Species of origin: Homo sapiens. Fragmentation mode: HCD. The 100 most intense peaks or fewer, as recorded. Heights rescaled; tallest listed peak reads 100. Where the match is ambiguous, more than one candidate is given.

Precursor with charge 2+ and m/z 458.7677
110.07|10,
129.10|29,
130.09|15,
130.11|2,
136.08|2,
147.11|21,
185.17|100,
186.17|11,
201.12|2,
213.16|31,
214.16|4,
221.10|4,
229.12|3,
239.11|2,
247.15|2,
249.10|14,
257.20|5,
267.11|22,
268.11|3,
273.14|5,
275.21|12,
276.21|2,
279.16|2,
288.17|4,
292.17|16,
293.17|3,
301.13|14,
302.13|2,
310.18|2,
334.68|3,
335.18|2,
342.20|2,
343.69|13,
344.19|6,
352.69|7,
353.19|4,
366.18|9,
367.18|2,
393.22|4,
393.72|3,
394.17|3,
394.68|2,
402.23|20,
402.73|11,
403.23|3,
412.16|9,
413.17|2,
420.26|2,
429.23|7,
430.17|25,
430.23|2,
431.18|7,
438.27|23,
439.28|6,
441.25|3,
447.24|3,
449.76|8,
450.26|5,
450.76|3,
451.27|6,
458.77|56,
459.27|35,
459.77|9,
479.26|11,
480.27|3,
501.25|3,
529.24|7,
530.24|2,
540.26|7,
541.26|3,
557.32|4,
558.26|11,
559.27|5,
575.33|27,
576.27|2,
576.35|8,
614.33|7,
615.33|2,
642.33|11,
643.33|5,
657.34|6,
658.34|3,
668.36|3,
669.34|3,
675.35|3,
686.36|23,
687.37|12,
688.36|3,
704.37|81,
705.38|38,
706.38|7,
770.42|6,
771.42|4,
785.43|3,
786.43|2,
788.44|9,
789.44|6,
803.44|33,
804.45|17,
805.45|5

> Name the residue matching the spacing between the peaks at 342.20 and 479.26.
The distance between the peaks is 137.06, which fits the residue mass of histidine (H), 137.06.

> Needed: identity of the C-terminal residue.
Lysine, K.

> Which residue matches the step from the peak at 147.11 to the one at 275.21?
Observed 128.10, residue mass 128.09, matched to lysine (K).

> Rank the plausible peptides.
LVEHYKK
How sure: high
Competing matches: none found

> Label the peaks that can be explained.
ion	m/z
y1	147.11
y2	275.21
y3	438.27
y4	575.33
y4^2	288.17
y5	704.37
y5^2	352.69
y6	803.44
y6^2	402.23
b2	213.16
b3	342.20
b4	479.26
b5	642.33
b6	770.42
y1-18	129.10
y1-17	130.09
y2-18	257.20
y3-18	420.26
y4-18	557.32
y5-18	686.36
y5-18^2	343.69
y6-18	785.43
y6-18^2	393.22
a2	185.17
a4	451.27
a5	614.33
parent-18^2	449.76
parent^2	458.77
internal VE-28	201.12
internal VE	229.12
internal EH-28	239.11
internal EH-18	249.10
internal EH	267.11
internal HY-28	273.14
internal YK	292.17
internal HY	301.13
internal VEH	366.18
internal EHY-18	412.16
internal HYK	429.23
internal EHY	430.17
internal VEHY	529.24
internal EHYK	558.26
immonium H	110.07
immonium Y	136.08
y1-18+i	130.11
a2+i	186.17
b2+i	214.16
internal EH+i	268.11
y2+i	276.21
internal YK+i	293.17
internal HY+i	302.13
y5-18^2+i	344.19
y5^2+i	353.19
internal VEH+i	367.18
y6-18^2+i	393.72
y6^2+i	402.73
y6^2+2i	403.23
internal EHY-18+i	413.17
internal HYK+i	430.23
internal EHY+i	431.18
y3+i	439.28
parent-18^2+i	450.26
parent-18^2+2i	450.76
parent^2+i	459.27
parent^2+2i	459.77
b4+i	480.27
internal VEHY+i	530.24
internal EHYK+i	559.27
a5+i	615.33
b5+i	643.33
y5-18+i	687.37
y5+i	705.38
y5+2i	706.38
b6+i	771.42
y6-18+i	786.43
y6+i	804.45
y6+2i	805.45

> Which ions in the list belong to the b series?
b2, b3, b4, b5 and b6.

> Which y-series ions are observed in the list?
y1, y2, y3, y4, y5 and y6.

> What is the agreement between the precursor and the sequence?
Compared with the calculated m/z (458.7662), the error amounts to +3.3 ppm.